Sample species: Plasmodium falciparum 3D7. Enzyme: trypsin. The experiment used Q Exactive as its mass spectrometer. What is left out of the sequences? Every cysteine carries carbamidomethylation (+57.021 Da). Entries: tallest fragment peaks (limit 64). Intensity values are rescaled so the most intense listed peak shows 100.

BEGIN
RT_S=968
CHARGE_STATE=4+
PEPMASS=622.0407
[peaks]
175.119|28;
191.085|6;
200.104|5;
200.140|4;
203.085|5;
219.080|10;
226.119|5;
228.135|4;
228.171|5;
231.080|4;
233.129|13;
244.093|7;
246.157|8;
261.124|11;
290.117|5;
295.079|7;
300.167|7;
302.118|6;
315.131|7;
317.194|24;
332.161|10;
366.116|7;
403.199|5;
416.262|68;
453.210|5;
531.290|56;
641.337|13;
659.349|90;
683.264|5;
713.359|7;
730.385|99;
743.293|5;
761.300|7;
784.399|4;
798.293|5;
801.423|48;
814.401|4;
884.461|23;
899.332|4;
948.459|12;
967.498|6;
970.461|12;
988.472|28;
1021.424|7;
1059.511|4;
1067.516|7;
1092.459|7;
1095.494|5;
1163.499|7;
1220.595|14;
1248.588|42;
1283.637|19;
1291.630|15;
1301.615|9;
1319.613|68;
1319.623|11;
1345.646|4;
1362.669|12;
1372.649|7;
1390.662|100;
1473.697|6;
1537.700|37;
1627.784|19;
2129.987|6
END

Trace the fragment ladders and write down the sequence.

From precursor m/z 622.0407 and charge 4+, the neutral mass comes to 2484.134 Da.

The y-ion series, read from the C-terminus, with a start of 19.018 (water plus a proton):
y1 175.119: +156.101 = R
y2 246.157: +71.038 = A
y3 317.194: +71.037 = A
y4 416.262: +99.068 = V
y5 531.290: +115.028 = D
y6 659.349: +128.059 = Q
y7 730.385: +71.036 = A
y8 801.423: +71.038 = A
y9 948.459: +147.036 = M(+15.99)
y10 1095.494: +147.035 = M(+15.99)
From the last y ion to the intact peptide (MH+): 1389.65 = an open gap

b-ion series, N-terminus onward, starting at 1.007 (a proton):
b2 228.171: +227.164 = perhaps K + V (order unknown)
b? 814.401: +586.230 = an open gap
b? 988.472: +174.071 = perhaps S + S
b? 1248.588: +260.116 = perhaps L/I + M(+15.99), or P + Y (order unknown)
b? 1319.623: +71.035 = A
b? 1390.662: +71.039 = A
b? 1537.700: +147.038 = M(+15.99)

Putting the steps together: [227.164 Da][586.230 Da][174.071 Da][260.116 Da]AAM[Oxidation]M[Oxidation]AAQDVAAR. This is not a full sequence.

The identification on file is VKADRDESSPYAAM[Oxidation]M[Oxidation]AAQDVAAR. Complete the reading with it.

- VK: calculated 227.163, observed 227.164
- ADRDE: calculated 586.235, observed 586.230
- SS: calculated 174.064, observed 174.071
- PY: calculated 260.116, observed 260.116
Calculated mass 2484.137 Da; observed 2484.134 Da.

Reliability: very high
Fragment matches:
175.12: y1 +R
246.16: y2 +A
317.19: y3 +A
416.26: y4 +V
531.29: y5 +D
659.35: y6 +Q
730.39: y7 +A
801.42: y8 +A
948.46: y9 +M[Oxidation]
1095.49: y10 +M[Oxidation]
228.17: b2 +VK
814.40: b7
988.47: b9 +SS
1248.59: b11 +PY
1319.62: b12 +A
1390.66: b13 +A
1537.70: b14 +M[Oxidation]
300.17: y3-NH3
641.34: y6-H2O
713.36: y7-NH3
784.40: y8-NH3
884.46: y9-CH4SO
970.46: b9-H2O
1067.52: b10-H2O
1301.62: b12-H2O
1372.65: b13-H2O
1473.70: b14-CH4SO
1220.60: a11
1291.63: a12
1362.67: a13
191.09: int(AM[Oxidation]-CO)
200.10: int(AQ)
200.14: int(KA)
219.08: int(AM[Oxidation])
233.13: int(PY-CO)
244.09: int(QD)
261.12: int(PY)
290.12: int(AAM[Oxidation])
295.08: int(M[Oxidation]M[Oxidation])
315.13: int(AQD)
332.16: int(PYA)
366.12: int(AM[Oxidation]M[Oxidation])
403.20: int(PYAA)